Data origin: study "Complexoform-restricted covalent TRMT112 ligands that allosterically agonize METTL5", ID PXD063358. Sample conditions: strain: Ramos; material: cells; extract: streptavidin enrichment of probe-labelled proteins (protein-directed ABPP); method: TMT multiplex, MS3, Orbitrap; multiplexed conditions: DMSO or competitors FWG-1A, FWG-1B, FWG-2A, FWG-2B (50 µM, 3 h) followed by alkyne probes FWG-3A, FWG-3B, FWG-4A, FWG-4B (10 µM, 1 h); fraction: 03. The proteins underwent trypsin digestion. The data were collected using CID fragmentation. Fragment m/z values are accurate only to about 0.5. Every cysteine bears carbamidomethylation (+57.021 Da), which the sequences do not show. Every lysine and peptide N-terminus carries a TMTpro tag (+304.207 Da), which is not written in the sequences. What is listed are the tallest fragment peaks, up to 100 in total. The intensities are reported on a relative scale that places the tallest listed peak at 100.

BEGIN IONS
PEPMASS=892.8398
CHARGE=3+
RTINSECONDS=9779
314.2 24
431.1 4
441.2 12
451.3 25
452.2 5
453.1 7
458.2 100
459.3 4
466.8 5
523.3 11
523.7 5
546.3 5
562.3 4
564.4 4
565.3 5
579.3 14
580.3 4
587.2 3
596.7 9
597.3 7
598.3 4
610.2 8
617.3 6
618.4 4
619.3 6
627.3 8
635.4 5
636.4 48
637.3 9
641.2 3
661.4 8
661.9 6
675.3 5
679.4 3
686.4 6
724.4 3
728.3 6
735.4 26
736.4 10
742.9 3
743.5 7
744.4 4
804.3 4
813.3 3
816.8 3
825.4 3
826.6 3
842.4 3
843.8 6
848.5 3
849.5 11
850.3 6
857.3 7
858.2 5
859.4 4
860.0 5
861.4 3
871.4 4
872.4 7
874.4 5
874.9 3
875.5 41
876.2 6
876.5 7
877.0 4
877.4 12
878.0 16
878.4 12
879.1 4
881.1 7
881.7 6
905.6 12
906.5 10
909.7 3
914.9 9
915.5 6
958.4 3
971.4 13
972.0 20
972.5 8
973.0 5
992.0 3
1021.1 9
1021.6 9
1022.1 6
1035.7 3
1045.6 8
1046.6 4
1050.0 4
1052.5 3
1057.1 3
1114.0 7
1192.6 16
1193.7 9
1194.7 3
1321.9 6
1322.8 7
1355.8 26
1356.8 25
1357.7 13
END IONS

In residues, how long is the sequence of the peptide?
19 residues long.

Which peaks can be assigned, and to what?
636.4 y3, 735.4 y4, 1355.8 b9, 1356.8 b9 isotope, 451.3 y1, 972.0 b15 2+, 1192.6 b8, 579.3 y2, 877.4 b13-H2O 2+, 905.6 y6, 523.3 b7 2+, 736.4 y4 isotope, 914.9 b14 2+, 637.3 y3 isotope, 1021.1 b16 2+, 1193.7 b8 isotope, 661.4 y10 2+, 1045.6 b7, 617.3 b3, 1321.9 y10, 619.3 y3-NH3, 452.2 y1 isotope, 580.3 y2 isotope, 1046.6 b7 isotope, 848.5 y5, 1035.7 y7-NH3, 742.9 y11 2+

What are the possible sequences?
1. LQAPM(ox)ALFYPATFGIVGQK	near certain

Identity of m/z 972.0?
m/z 972.0 is b15 2+: the first 15 residues (LQAPMALFYPATFGI), charge 2+.

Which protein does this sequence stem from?
Actin-related protein 8 (ACTR8, Q9H981), residues 386 to 404.